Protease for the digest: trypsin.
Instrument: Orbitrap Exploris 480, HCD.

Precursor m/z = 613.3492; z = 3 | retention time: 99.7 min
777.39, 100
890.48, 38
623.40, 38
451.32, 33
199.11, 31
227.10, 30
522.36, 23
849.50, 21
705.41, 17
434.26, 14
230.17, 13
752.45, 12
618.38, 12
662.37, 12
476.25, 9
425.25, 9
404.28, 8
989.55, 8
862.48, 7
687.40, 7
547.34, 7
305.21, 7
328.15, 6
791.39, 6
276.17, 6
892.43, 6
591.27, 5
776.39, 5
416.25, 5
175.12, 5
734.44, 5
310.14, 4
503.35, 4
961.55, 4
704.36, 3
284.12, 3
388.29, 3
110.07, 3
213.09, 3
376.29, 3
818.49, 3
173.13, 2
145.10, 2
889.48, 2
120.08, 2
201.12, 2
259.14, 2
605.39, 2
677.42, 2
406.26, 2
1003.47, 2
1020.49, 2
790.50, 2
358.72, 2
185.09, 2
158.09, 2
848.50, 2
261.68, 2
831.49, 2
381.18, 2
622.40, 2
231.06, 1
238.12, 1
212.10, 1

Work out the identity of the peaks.
| m/z | ion |
|---|---|
| 199.11 | PE-CO internal |
| 227.10 | PE internal |
| 231.06 | DD internal |
| 261.68 | y2²⁺ |
| 305.21 | tag ion |
| 310.14 | PET-H2O internal |
| 328.15 | PET internal |
| 406.26 | a1 |
| 416.25 | y5-H2O²⁺ |
| 425.25 | y5²⁺ |
| 434.26 | b1 |
| 451.32 | y1 |
| 522.36 | y2 |
| 547.34 | b2 |
| 605.39 | y3-H2O |
| 623.40 | y3 |
| 662.37 | b3 |
| 734.44 | y4-H2O |
| 752.45 | y4 |
| 777.39 | b4 |
| 831.49 | y5-H2O |
| 849.50 | y5 |
| 862.48 | a5 |
| 890.48 | b5 |
| 961.55 | a6 |
| 989.55 | b6 |

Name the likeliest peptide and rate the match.
[+304.2071]-ELDDLVPETAK[+304.2071] - very high
Probable co-eluting peptide: [+304.2071]-VVDSLQTSLDAETR/3 at m/z 613.33, with y1 175.12, y2 276.17, y4 476.25, b2 503.35, y5 591.27, b3 618.38, y6 704.36, b4 705.41, y7 791.39, b5 818.49, y8 892.43, y9 1020.49